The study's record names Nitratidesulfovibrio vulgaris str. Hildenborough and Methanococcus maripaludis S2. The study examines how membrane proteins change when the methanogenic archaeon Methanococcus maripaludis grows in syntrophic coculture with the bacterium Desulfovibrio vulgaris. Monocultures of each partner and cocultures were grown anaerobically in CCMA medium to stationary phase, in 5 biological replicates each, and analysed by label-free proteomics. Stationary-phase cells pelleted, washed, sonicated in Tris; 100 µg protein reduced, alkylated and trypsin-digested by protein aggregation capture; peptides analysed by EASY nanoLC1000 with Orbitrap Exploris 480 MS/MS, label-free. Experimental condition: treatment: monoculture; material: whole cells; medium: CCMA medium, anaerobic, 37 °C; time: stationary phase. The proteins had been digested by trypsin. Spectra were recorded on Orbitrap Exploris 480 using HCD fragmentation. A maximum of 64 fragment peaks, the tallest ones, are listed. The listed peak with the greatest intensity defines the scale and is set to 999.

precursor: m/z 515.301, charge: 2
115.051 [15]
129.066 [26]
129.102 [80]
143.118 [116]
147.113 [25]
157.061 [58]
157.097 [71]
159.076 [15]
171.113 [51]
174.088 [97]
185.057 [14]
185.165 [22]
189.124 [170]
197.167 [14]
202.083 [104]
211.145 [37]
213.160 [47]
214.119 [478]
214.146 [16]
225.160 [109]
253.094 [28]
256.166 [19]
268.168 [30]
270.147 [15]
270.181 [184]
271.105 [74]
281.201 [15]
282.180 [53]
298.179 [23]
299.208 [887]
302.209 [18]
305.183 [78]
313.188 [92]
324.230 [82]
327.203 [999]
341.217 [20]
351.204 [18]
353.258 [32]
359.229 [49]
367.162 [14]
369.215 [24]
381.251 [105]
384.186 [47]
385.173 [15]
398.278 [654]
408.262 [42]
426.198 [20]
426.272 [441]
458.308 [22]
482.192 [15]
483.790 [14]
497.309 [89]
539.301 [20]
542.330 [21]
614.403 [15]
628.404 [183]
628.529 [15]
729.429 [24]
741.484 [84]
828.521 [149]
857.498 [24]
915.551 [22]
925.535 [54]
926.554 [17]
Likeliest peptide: NSSIIPISAK (confidence 50%) / NSSLIPISAK (confidence 50%)
Observed mass: 1028.587 Da
Peak identities, taking the likeliest candidate: 628.404 [y6], 828.521 [y8], 202.083 [b2], 174.088 [a2], 497.309 [y5-H2O], 741.484 [y7], 129.102 [y1-H2O], 305.183 [y3], 271.105 [b3-H2O], 384.186 [b4-H2O], 147.113 [y1], 915.551 [y9], 385.173 [b4-NH3], 185.057 [b2-NH3]